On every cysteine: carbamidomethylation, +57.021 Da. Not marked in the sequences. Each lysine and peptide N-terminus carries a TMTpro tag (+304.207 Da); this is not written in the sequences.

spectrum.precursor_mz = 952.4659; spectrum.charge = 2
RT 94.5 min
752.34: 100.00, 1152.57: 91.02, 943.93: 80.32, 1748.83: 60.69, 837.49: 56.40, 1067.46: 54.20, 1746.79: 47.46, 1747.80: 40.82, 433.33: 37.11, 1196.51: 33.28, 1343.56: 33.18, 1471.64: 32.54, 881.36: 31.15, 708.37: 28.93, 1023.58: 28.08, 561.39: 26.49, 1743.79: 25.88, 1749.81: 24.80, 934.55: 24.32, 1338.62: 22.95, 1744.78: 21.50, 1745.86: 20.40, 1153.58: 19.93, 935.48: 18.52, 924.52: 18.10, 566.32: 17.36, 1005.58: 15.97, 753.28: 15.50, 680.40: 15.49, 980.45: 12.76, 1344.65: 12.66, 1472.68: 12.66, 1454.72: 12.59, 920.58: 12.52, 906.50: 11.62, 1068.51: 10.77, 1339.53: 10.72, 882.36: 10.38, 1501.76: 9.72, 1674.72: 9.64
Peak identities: 566.32: y4 | 752.34: y5 +W | 881.36: y6 +E | 980.45: y7 +V | 1067.46: y8 +S | 1196.51: y9 +E | 1343.56: y10 +F | 1471.64: y11 +Q | 433.33: b1 +Q | 561.39: b2 +Q | 708.37: b3 +F | 837.49: b4 +E | 924.52: b5 +S | 1023.58: b6 +V | 1152.57: b7 +E | 1338.62: b8 +W | 1501.76: b9 +Y | 906.50: b5-H2O | 1005.58: b6-H2O | 680.40: a3 | 943.93: prec-H2O++ | 753.28: y5 iso1 | 882.36: y6 iso1 | 1068.51: y8 iso1 | 1153.58: b7 iso1 | 1339.53: b8 iso1 | 1344.65: y10 iso1 | 1472.68: y11 iso1
Sequence: QQFESVEWYNNR
Chance of being right: 0.99
Next best: nothing close
Modified residues: only the fixed ones
Chemical formula: C79[13C]7H123N21[15N]2O26
Theoretical neutral mass: 1902.9185 Da
Backbone bonds with an ion: 9 of 11
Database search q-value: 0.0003
Protein's organism: Homo sapiens
Observed mass: 1902.917 Da
Order not shown by the fragments: N10-R12

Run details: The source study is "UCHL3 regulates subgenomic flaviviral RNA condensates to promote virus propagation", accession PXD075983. The sample under study is from Homo sapiens. Digestion was done with trypsin. Run on Q Exactive HF, fragmented with CID. Fragment tolerance: 0.5 m/z.